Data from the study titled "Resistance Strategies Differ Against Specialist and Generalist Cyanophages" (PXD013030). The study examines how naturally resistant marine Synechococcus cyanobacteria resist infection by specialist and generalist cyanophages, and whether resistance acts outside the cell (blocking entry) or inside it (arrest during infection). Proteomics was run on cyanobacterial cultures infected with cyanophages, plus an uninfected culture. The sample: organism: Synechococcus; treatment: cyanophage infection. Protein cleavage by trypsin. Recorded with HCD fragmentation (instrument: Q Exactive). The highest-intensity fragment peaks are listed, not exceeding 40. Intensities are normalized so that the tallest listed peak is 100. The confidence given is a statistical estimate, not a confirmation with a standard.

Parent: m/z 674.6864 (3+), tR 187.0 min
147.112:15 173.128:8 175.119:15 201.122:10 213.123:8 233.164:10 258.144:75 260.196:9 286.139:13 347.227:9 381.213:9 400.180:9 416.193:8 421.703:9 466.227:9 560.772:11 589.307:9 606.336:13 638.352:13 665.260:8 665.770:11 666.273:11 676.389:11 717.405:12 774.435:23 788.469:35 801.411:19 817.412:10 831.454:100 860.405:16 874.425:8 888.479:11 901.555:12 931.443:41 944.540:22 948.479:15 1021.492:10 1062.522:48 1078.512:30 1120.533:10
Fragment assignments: 147.11 y(1) | 260.20 y(2) | 347.23 y(3) | 717.41 y(7) | 774.44 y(8) | 831.45 y(9) | 944.54 y(10) | 860.41 b(9) | 931.44 b(10) | 466.23 b(10)^2 | 1078.51 b(11) | 201.12 y(4)-NH3^2 | 421.70 b(9)-H2O^2 | 258.14 internal AVS
Call: K(+57.02)AVSADSSGAFIGGGELASLK
Conf.: 25%
Also possible: (+57.02)-KAVSADSSGAFIGGGELASLK [10%]
The fragments leave the site open.
Measured neutral mass: 2021.037 Da